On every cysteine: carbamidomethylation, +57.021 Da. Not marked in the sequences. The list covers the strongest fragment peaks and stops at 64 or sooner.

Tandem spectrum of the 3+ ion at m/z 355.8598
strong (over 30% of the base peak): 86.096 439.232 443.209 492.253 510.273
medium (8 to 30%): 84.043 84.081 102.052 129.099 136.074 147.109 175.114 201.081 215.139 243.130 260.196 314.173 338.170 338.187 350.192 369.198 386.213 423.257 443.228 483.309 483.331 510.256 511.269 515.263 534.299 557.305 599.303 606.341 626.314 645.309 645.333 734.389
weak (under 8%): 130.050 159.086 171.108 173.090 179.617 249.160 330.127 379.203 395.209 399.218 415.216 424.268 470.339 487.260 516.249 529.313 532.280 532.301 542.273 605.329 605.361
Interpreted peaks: 84.043 is imm(E-H2O), 86.096 is imm(L/I), 136.074 is imm(Y), 215.139 is a2, 243.130 is b2, 314.173 is b3, 338.187 is y2, 439.232 is y3, 443.209 is b4, 492.253 is y4-H2O, 510.273 is y4, 605.329 is y5-H2O, 734.389 is y6-H2O
Top hit: LEAEIATYR 0.95
PTMs: none | Calculated mass: 1064.5502 Da | Precursor error: +6.9 ppm | Share of listed intensity explained: 43% | From protein: Keratin, type I cytoskeletal 18 (KRT18, P05783) | Protein positions: 373-381 | Neutral mass: 1064.558 Da | Residues whose order the peaks leave open: L1-E2, Y8-R9

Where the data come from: Sample: Homo sapiens. The proteins had been digested by trypsin. MS instrument: TripleTOF 5600.